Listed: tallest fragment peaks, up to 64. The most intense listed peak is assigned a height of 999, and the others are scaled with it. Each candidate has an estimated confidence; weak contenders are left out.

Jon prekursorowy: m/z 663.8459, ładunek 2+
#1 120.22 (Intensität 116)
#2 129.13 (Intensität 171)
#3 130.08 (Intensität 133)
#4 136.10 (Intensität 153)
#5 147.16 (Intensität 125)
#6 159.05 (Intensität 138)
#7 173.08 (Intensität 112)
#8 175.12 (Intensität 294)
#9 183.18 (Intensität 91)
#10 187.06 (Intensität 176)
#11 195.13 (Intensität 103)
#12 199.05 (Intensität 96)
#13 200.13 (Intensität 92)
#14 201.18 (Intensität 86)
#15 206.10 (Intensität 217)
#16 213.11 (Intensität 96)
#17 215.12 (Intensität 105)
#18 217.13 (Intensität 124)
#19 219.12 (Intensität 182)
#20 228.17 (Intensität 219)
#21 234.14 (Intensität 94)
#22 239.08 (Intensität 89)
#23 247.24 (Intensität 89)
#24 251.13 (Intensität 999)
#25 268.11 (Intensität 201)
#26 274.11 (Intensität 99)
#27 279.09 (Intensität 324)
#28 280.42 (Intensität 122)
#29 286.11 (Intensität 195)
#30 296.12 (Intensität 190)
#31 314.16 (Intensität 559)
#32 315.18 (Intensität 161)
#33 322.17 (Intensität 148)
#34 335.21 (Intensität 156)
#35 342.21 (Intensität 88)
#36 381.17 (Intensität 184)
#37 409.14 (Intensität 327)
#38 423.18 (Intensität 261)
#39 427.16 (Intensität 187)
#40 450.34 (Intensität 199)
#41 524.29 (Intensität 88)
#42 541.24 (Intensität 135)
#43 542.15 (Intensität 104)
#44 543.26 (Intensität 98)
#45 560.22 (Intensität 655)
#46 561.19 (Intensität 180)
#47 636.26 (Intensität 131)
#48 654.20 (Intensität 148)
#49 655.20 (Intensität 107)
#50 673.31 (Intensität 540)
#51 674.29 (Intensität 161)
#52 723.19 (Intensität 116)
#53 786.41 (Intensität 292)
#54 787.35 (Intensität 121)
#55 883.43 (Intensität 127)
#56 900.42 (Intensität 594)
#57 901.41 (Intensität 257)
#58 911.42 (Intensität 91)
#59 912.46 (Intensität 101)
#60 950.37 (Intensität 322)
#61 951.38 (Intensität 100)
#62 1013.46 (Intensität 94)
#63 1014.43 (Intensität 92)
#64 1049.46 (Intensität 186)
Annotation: 129.13: y1-H2O+, 147.16: y1+, 159.05: a2+, 187.06: b2+, 279.09: y5-H3PO4++, 296.12: y2-H2O+, 314.16: y2+, 315.18: b3+, 409.14: y3-H2O+, 427.16: y3+, 560.22: b5+, 561.19: b5+ isotope, 673.31: b6+, 674.29: b6+ isotope, 883.43: b8-NH3+, 900.42: b8+, 901.41: b8+ isotope, 1013.46: b9+
Proposed sequence: GEKNMLVKLS(+79.97)K, probability 99%
Modified residues: phosphorylation on S10
Neutral mass: 1325.677 Da

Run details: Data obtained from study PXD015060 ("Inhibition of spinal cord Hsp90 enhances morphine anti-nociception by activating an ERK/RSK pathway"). This one is from Mus musculus. Conditions of this sample: material: spinal cord lysate; extract: SDS-PAGE gel slice, in-gel trypsin digest. Instrument: Orbitrap Fusion Lumos. The fragment scans are low resolution (about ±0.5 m/z).